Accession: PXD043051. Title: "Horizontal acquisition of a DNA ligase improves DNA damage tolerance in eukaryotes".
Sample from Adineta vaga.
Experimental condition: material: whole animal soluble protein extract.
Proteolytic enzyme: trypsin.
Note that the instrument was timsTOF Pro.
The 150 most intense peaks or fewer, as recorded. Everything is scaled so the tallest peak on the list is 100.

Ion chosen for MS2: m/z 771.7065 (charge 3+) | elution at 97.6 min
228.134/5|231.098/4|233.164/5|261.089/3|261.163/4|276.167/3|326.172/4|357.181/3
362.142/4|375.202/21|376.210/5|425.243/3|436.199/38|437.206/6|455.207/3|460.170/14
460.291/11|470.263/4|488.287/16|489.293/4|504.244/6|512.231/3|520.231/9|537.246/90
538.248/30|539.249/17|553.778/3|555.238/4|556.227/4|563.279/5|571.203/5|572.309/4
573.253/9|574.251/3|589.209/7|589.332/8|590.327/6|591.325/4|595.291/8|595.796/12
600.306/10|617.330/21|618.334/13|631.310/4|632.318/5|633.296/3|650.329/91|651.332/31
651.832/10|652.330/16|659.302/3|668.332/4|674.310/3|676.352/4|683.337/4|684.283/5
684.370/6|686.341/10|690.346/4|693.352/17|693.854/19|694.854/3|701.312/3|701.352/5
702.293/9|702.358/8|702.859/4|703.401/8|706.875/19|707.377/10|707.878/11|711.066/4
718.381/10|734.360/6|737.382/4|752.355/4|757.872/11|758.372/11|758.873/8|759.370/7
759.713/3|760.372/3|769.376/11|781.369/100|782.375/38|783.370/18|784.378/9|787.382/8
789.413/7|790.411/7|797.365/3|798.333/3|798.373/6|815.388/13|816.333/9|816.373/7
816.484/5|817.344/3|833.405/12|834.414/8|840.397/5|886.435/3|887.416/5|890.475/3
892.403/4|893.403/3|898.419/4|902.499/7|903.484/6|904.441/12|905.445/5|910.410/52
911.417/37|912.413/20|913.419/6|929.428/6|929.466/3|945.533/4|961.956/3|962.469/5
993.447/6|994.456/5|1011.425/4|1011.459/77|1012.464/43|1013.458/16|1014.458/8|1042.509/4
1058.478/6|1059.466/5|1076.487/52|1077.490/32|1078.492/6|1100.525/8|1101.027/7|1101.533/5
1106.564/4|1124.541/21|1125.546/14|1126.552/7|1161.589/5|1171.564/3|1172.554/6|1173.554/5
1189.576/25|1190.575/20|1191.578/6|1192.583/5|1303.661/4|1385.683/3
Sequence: FLNLETDAGDILTEMITC[+57.0215]TR
How sure: 99%
Other contenders: none close
Calculated mass: 2312.1028 Da
Observed mass: 2312.098 Da
Residues the ladder does not order: F1-L2, G9-D10, T19-R20
Ions assigned: 781.37 = y6, 650.33 = y5, 537.25 = y4, 1011.46 = y8, 910.41 = y7, 1076.49 = b10, 1012.46 = y8 iso1, 436.20 = y3, 782.38 = y6 iso1, 911.42 = y7 iso1, 1077.49 = b10 iso1, 651.33 = y5 iso1, 538.25 = y4 iso1, 1189.58 = b11, 617.33 = b5, 375.20 = b3, 1124.54 = y9, 1190.58 = b11 iso1, 912.41 = y7 iso2, 539.25 = y4 iso2, 652.33 = y5 iso2, 488.29 = b4, 1125.55 = y9 iso1, 618.33 = b5 iso1, 815.39 = b7-H2O, 833.41 = b7, 904.44 = b8, 460.29 = a4, 718.38 = b6, 600.31 = b5-NH3, 834.41 = b7 iso1, 589.33 = a5, 1126.55 = y9 iso2, 816.37 = b7-NH3, 798.37 = y14²⁺, 993.45 = y8-H2O, 913.42 = y7 iso3, 437.21 = y3 iso1, 1191.58 = b11 iso2, 1058.48 = b10-H2O, 1078.49 = b10 iso2, 1172.55 = b11-NH3, 1192.58 = b11 iso3, 228.13 = LN internal, 1059.47 = b10-NH3, 701.35 = b6-NH3, 887.42 = b8-NH3, 632.32 = y5-H2O, 905.45 = b8 iso1, 994.46 = y8-H2O iso1, 1173.55 = b11-NH3 iso1, 233.16 = a2, 261.16 = b2, 892.40 = y7-H2O, 231.10 = ET internal, 470.26 = LNLE internal, 489.29 = b4 iso1, 1385.68 = b13-H2O, 886.44 = b8-H2O, 633.30 = y5-NH3, 893.40 = y7-H2O iso1, 1171.56 = b11-H2O, 261.09 = EM internal, 276.17 = y2
Likely also present: YIIDQGVIPPLC[+57.0215]ELLSVADAK/3 at m/z 772.08, with 690.35 = b6, 703.40 = y7, 789.41 = b7, 816.48 = y8, 902.50 = b8